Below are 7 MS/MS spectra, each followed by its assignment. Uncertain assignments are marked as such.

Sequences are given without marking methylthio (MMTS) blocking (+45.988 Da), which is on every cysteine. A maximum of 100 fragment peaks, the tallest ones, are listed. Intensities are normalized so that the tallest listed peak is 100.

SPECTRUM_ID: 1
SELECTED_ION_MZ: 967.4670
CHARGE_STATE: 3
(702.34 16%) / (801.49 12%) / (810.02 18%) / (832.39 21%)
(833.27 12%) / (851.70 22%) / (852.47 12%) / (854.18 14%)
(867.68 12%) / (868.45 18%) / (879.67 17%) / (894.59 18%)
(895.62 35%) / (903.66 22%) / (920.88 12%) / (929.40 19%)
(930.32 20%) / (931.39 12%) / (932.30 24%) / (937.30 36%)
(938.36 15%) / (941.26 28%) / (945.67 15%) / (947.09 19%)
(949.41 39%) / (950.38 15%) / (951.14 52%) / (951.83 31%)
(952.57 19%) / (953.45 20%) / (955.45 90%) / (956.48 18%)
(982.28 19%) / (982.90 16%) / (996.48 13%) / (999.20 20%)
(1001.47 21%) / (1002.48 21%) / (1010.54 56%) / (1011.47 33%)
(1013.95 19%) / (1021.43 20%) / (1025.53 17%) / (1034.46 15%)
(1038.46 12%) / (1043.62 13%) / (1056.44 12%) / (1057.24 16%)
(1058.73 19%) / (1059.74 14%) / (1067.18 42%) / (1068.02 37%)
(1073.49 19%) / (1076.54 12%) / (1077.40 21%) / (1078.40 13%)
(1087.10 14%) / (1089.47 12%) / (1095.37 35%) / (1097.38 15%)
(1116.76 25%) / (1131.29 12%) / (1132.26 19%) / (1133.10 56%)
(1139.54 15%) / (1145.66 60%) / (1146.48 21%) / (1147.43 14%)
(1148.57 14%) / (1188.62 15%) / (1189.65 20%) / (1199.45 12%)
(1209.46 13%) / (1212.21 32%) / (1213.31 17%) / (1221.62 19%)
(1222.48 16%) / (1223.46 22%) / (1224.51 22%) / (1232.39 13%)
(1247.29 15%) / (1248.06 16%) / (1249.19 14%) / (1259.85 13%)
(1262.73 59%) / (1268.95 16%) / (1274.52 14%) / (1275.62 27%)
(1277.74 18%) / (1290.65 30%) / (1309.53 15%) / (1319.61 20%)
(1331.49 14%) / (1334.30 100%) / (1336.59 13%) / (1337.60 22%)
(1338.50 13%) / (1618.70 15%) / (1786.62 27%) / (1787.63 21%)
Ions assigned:
y9 937.30
y10 1038.46
y11 1095.37
y14 1336.59
y20^2+ 999.20
y21^2+ 1034.46
b16^2+ 832.39
b18^2+ 903.66
b26^2+ 1277.74
b27^2+ 1334.30
b10-H2O 1001.47
y9 13C 938.36
Best hit: NMITGTSQADCAVLIVAAGTGEFEAGISK
Confidence in the match: 90%
Molecular formula: C122H202N32O43S3 | Calculated monoisotopic mass: 2899.3766 Da | Explained intensity: 15% | Organism: Bemisia tabaci | Residues the ladder does not order: N1-Q8, D10-I15, G21-G26, S28-K29

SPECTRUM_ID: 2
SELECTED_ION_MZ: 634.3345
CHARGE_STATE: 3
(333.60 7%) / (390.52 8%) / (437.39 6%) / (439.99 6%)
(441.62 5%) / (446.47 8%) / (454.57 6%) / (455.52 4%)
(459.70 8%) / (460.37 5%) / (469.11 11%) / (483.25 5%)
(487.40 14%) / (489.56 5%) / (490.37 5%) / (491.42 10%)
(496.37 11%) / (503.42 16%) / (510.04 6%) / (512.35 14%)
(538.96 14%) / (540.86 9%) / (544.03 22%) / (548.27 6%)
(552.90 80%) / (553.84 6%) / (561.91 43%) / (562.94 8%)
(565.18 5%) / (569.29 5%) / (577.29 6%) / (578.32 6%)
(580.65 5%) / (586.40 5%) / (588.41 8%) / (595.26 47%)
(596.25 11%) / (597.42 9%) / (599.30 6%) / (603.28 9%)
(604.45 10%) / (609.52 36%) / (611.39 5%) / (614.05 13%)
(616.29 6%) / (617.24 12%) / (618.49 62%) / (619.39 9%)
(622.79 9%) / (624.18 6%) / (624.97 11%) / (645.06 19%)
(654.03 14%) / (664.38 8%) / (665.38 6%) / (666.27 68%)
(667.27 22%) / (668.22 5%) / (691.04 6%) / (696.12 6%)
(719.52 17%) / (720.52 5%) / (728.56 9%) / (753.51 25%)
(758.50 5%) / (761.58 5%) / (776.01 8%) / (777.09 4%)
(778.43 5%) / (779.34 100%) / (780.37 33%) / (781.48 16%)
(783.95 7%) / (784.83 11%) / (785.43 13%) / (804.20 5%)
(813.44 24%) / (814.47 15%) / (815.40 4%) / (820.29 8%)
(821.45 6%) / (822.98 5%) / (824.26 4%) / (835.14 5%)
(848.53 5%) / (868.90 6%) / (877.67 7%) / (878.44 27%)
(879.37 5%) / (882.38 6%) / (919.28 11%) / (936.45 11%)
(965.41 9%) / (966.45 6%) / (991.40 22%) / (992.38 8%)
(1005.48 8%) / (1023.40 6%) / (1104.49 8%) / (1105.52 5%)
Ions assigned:
y4 446.47
y5 595.26
y6 666.27
y7 779.34
y8 878.44
y9 965.41
y9^2+ 483.25
b9 936.45
b9^2+ 469.11
b10 1023.40
b10^2+ 512.35
b11^2+ 561.91
b12^2+ 618.49
b13^2+ 654.03
b14^2+ 728.56
b15^2+ 784.83
b16^2+ 813.44
b10-H2O^2+ 503.42
b11-H2O^2+ 552.90
b12-H2O^2+ 609.52
b13-H2O^2+ 645.06
b14-H2O^2+ 719.52
y5 13C 596.25
y6 13C 667.27
y7 13C 780.37
y8 13C 879.37
y9 13C 966.45
Best hit: TIHALETGLSVIACIGEK
Confidence in the match: 99%
Molecular formula: C82H141N21O26S2 | Calculated monoisotopic mass: 1899.9798 Da | Explained intensity: 55% | Organism: Bemisia tabaci | Residues the ladder does not order: T1-L9, E17-K18

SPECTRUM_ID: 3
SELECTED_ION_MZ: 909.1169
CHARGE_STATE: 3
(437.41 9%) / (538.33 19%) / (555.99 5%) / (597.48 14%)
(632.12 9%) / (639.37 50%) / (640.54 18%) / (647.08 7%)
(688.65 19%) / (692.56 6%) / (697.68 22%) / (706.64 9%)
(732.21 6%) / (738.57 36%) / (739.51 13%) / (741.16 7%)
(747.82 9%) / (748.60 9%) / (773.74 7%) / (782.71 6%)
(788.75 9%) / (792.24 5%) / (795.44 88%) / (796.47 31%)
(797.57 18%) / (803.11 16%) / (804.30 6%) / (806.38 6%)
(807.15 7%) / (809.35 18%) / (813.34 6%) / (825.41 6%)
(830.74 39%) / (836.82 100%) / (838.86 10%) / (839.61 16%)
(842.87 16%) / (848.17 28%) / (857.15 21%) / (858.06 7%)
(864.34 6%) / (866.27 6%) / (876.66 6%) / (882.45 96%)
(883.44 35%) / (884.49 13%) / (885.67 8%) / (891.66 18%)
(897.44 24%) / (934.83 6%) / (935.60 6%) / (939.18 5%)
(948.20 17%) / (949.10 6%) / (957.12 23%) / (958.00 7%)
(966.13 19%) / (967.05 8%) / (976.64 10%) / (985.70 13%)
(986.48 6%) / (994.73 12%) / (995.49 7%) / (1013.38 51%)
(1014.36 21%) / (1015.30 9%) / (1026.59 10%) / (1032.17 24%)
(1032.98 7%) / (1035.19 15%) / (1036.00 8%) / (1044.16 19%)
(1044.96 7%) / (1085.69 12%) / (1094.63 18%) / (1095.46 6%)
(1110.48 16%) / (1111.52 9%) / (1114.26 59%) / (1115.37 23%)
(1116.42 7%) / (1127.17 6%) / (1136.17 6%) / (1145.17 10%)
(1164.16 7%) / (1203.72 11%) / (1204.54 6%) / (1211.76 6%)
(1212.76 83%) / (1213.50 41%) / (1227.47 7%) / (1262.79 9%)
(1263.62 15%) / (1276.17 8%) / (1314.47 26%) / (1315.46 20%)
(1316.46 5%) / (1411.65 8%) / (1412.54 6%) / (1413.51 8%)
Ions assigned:
y3 437.41
y4 538.33
y5 639.37
y6 738.57
y7 795.44
y8 882.45
y9 1013.38
y12 1314.47
y19^2+ 1032.17
y19^3+ 688.65
y21^2+ 1164.16
y22^2+ 1212.76
b13 1411.65
b13^2+ 706.64
b15^2+ 806.38
b16^2+ 857.15
b18^2+ 966.13
b20^2+ 1044.16
b21^2+ 1094.63
b22^2+ 1145.17
b24^2+ 1276.17
b16-H2O^2+ 848.17
b18-H2O^2+ 957.12
b19-H2O^2+ 985.70
b20-H2O^2+ 1035.19
b21-H2O^2+ 1085.69
b19^2+ or y18-H2O^2+ 994.73
y5 13C 640.54
y6 13C 739.51
y7 13C 796.47
y8 13C 883.44
y9 13C 1014.36
y12 13C 1315.46
b13 13C 1412.54
Best hit: LSTPTYGDLNHLVSLTMSGVTTCLR
Confidence in the match: 99%
Molecular formula: C116H193N31O38S3 | Calculated monoisotopic mass: 2724.3285 Da | Explained intensity: 51% | Organism: Bemisia tabaci | Residues the ladder does not order: L1-T3, T5-Y6, G7-V13, S14-L15, C23-L24

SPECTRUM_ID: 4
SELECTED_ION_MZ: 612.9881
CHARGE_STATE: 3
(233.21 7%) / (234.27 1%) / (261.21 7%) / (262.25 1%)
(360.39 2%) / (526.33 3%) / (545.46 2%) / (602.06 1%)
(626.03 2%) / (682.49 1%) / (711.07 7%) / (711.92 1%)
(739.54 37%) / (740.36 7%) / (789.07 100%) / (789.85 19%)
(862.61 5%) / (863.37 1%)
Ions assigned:
y4 545.46
y10^2+ 626.03
y13^2+ 739.54
y14^2+ 789.07
y14^3+ 526.33
y15^2+ 862.61
b2 261.21
a2 233.21
Best hit: LFVGGLSWETSDKELR
Confidence in the match: 90%
Molecular formula: C83H129N21O26 | Calculated monoisotopic mass: 1835.9418 Da | Explained intensity: 80% | Organism: Bemisia tabaci | Residues the ladder does not order: G4-L6, S7-D12, K13-R16

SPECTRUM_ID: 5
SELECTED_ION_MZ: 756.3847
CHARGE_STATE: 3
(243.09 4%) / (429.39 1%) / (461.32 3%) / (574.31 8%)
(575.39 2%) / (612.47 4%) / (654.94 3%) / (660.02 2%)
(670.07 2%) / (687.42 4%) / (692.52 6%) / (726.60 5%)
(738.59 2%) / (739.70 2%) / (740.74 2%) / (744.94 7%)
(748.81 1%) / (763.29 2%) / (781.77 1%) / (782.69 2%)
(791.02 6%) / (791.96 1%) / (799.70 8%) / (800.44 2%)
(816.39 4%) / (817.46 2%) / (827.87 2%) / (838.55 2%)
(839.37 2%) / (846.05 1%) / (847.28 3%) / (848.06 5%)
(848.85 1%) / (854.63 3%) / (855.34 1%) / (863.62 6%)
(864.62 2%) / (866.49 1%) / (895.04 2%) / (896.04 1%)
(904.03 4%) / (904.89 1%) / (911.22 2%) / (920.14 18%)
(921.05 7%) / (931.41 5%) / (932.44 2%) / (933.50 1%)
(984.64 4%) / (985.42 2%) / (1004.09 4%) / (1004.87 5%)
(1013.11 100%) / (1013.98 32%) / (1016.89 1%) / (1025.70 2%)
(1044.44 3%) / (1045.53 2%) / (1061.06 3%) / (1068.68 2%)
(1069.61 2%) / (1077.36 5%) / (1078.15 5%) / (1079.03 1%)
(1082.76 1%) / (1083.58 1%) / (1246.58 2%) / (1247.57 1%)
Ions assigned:
y4 461.32
y5 574.31
y6 687.42
y7 816.39
y8 931.41
y9 1044.44
y11 1246.58
y12^2+ 692.52
y14^2+ 799.70
y15^2+ 863.62
y16^2+ 920.14
y17^2+ 984.64
y18^2+ 1013.11
b2 243.09
b11^2+ 612.47
b15^2+ 847.28
b16^2+ 904.03
b19^2+ 1061.06
y18-H2O^2+ 1004.09
b16-H2O^2+ 895.04
y5 13C 575.39
y7 13C 817.46
y8 13C 932.44
y9 13C 1045.53
y11 13C 1247.57
Best hit: LEGELQTLHSDLDELLNEAK
Confidence in the match: 99%
Molecular formula: C97H159N25O37 | Calculated monoisotopic mass: 2266.1329 Da | Explained intensity: 60% | Organism: Bemisia tabaci | Residues the ladder does not order: L1-E2, T7-L8, S10-D11, N17-A19

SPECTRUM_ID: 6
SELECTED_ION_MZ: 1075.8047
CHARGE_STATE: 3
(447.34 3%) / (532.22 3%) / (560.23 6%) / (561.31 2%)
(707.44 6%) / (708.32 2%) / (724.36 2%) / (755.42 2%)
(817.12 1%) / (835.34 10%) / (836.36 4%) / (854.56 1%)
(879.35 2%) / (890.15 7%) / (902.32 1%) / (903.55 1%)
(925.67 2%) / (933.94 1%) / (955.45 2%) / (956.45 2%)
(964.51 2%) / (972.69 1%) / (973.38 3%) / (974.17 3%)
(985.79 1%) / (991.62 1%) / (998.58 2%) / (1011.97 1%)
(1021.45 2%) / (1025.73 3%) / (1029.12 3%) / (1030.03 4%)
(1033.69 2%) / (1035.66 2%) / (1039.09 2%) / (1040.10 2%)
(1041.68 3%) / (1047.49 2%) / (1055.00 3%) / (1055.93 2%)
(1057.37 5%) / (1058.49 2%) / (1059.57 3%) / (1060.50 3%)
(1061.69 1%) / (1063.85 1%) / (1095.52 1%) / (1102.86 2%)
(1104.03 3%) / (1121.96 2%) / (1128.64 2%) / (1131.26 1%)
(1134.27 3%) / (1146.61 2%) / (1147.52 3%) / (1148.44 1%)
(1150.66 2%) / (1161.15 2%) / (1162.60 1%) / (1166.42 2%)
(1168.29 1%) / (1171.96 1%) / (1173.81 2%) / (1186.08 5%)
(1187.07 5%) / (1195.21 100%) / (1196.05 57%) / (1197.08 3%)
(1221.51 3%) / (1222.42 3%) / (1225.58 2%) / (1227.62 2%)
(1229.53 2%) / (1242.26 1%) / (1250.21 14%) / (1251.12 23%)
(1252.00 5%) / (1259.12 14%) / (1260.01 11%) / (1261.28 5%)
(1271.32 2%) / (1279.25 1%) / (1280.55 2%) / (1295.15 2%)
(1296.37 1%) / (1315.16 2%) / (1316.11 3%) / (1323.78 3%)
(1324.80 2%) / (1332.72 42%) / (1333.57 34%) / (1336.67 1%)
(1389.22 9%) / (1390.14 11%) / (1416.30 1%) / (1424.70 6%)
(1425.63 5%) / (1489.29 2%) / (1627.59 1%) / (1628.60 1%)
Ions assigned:
y8 973.38
y19^2+ 1104.03
y20^2+ 1147.52
y24^2+ 1390.14
b4 447.34
b5 560.23
b6 707.44
b7 835.34
y10-H2O 1221.51
y22-H2O^2+ 1251.12
b5 13C 561.31
b6 13C 708.32
b7 13C 836.36
y10-H2O 13C 1222.42
Best hit: CPEALFQPSFLGMEACGIHETTYNSIM[+15.9949]K
Confidence in the match: 80%
Competing matches: CPEALFQPSFLGM[+15.9949]EACGIHETTYNSIMK [5%]
Localization is not certain.
Organism: Bemisia tabaci

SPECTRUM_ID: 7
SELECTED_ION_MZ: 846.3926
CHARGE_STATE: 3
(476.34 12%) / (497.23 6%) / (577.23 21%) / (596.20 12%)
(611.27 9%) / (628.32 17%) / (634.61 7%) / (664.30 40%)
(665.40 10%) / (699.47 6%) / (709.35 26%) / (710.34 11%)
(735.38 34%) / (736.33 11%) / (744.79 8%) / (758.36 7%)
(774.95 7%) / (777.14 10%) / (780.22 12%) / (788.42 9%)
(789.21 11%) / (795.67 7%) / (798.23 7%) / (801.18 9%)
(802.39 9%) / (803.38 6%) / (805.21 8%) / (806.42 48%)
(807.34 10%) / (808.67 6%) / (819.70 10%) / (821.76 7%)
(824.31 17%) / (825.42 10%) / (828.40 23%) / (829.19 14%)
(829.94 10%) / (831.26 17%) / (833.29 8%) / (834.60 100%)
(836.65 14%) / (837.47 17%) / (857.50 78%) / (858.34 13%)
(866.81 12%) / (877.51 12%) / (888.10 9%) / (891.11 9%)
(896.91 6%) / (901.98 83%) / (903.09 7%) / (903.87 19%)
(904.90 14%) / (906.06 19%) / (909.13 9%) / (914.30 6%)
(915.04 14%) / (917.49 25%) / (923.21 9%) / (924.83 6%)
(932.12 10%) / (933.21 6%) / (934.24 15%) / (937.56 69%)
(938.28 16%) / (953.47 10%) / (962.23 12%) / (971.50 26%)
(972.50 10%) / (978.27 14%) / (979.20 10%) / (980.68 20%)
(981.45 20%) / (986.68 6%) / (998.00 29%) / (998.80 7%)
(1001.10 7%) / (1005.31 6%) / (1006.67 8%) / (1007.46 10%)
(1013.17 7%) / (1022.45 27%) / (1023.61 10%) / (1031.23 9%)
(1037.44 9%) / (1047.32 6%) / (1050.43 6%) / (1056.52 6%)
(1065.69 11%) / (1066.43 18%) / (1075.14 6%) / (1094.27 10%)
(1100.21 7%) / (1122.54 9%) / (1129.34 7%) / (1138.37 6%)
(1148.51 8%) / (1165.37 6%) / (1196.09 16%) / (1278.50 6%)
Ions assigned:
y4 476.34
y5 577.23
y6 664.30
y7 735.38
y8 806.42
y9 877.51
y16^2+ 857.50
y17^2+ 915.04
y19^2+ 1007.46
y20^2+ 1056.52
b5 596.20
b6 709.35
b7 824.31
b12^2+ 744.79
b16^2+ 901.98
b17^2+ 937.56
b20^2+ 1075.14
b22^2+ 1196.09
y8-H2O 788.42
b8-H2O 953.47
a4 497.23
b8 or y18^2+ 971.50
y6 13C 665.40
b6 13C 710.34
y7 13C 736.33
y8 13C 807.34
b7 13C 825.42
Best hit: LCYVALDFEQEMATAAASTSLEK
Confidence in the match: 99%
Molecular formula: C109H173N25O38S3 | Calculated monoisotopic mass: 2536.1535 Da | Explained intensity: 41% | Residues the ladder does not order: L1-Y3, F8-M12, A13-T14, L21-E22

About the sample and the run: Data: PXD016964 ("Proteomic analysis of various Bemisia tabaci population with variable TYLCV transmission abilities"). Origin (species): Bemisia tabaci. Whole-body proteomes of nine laboratory-reared whitefly populations from two cryptic species (MEAM1 and MED) differing in their ability to transmit Tomato yellow leaf curl virus were compared. The aim was to find insect and bacterial symbiont proteins associated with efficient virus transmission, with three biological and three technical replicates per population. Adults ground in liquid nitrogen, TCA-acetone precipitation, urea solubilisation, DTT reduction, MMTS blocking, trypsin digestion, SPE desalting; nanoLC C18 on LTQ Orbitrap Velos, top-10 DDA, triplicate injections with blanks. Sample conditions: material: whole adult insects; medium: cotton seedlings. Peptides were generated by digestion with trypsin. Instrument = LTQ Orbitrap Velos. Low-resolution MS/MS; allow 0.5 m/z on fragment masses.